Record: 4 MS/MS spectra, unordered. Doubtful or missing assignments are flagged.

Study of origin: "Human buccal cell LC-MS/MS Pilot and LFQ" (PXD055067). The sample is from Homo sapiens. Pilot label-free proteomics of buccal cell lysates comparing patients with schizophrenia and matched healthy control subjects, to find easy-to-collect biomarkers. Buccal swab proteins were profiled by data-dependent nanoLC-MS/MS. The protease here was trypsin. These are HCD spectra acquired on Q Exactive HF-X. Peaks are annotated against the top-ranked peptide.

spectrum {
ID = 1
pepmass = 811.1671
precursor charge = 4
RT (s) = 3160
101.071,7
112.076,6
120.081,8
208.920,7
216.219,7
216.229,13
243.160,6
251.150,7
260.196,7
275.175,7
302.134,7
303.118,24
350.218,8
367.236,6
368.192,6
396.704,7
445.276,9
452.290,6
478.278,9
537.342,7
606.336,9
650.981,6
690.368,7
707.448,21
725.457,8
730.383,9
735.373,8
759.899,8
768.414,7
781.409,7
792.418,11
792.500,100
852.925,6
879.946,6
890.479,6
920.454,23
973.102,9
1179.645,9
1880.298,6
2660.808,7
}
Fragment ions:
260.196  y2 +LK
445.276  y4 +GQ
1179.645  y10
768.414  y13++ +QVE
251.150  b2 +HL
350.218  b3 +V
478.278  b4 +Q
606.336  b5 +Q
735.373  b6 +E
368.192  b6++
396.704  b7++ +G
920.454  b8 +Q
852.925  b14++
759.899  y13-NH3++
101.071  immonium Q
Assignment: HLVQQEGQLEQQ(+0.98)ERQVEHLEQQVGQLK with an M+2 precursor
Estimated confidence: 35%
Alternative assignments: HLVQQEGQLEQ(+0.98)QERQVEHLEQQVGQLK with an M+2 precursor (prob. 35%); HLVQQEGQLEQQERQ(+0.98)VEHLEQQVGQLK with an M+2 precursor (prob. 15%); HLVQQEGQLEQQERQVEHLEQQVGQLK with an M+3 precursor (prob. 5%)
Measured neutral mass: 3240.639 Da (M+2 peak)

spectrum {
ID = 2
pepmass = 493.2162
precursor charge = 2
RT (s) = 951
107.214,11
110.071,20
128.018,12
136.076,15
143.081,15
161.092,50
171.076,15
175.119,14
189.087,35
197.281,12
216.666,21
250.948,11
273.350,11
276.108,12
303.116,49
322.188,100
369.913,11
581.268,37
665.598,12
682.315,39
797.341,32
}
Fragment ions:
175.119  y1 +R
322.188  y2 +F
581.268  y5 +SGD
682.315  y6 +T
797.341  y7 +D
189.087  b2 +TS
171.076  b2-H2O
161.092  a2
Assignment: TSDTSGDFR
Estimated confidence: 99%
Matched intensity: 60%; Measured neutral mass: 984.418 Da

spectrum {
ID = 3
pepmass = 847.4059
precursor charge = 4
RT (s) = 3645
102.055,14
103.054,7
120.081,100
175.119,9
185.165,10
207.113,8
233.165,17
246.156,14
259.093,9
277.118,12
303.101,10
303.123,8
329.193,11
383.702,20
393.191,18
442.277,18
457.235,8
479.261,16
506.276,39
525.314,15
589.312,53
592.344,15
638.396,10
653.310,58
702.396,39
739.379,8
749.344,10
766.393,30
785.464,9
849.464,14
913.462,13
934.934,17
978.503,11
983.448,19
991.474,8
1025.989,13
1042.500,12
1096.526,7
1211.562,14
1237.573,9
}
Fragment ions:
175.119  y1 +R
246.156  y2 +A
653.310  y5 +M(+31.99)LM
766.393  y6 +I
383.702  y6++
913.462  y7 +F
457.235  y7++
1042.500  y8 +E
479.261  b4
592.344  b5 +I
739.379  b6 +M(+15.99)
983.448  b8 +ED
1096.526  b9 +L
1211.562  b10 +D
749.344  b13++ +TNA
934.934  b16++ +DKQ
991.474  b17++ +L
1237.573  b21++
1025.989  b18-H2O++
185.165  a2
259.093  internal EE
277.118  internal FE
102.055  immonium E
120.081  immonium F
Assignment: VIEHIM(+15.99)EDLDTNADKQLSFEEFIM(+31.99)LMAR
Estimated confidence: 55%
Alternative assignments: VIEHIM(+15.99)EDLDTNADKQLSFEEFIMLM(+31.99)AR (prob. 30%)
Measured neutral mass: 3385.594 Da

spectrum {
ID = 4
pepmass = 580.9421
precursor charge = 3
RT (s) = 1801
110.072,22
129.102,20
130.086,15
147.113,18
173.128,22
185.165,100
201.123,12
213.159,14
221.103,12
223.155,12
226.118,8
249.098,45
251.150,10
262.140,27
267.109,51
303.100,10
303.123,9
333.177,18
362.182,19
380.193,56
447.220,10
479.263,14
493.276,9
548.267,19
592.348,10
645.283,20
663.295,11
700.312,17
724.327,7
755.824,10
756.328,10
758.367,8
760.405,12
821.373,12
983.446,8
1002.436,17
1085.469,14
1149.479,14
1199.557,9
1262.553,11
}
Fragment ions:
147.113  y1 +K
262.140  y2 +D
333.177  y3 +A
447.220  y4 +N
548.267  y5 +T
645.283  y6 +D(-18.01)
758.367  y7 +L
1002.436  y9 +ED
1149.479  y10 +M(+15.99)
1262.553  y11 +I
700.312  y12++ +H
821.373  y14++ +IE
213.159  b2 +VI
479.263  b4 +EH
592.348  b5 +I
983.446  b8 +M(+15.99)ED
129.102  y1-H2O
130.086  y1-NH3
1085.469  y10-CH4SO
755.824  y13-H2O++
185.165  a2
223.155  internal HI-CO
249.098  internal EH-H2O
251.150  internal HI
267.109  internal EH
362.182  internal IEH-H2O
380.193  internal IEH
493.276  internal IEHI
110.072  immonium H
756.328  y13-H2O++ isotope
Assignment: VIEHIM(+15.99)EDLD(-18.01)TNADK
Estimated confidence: 80%
Measured neutral mass: 1739.804 Da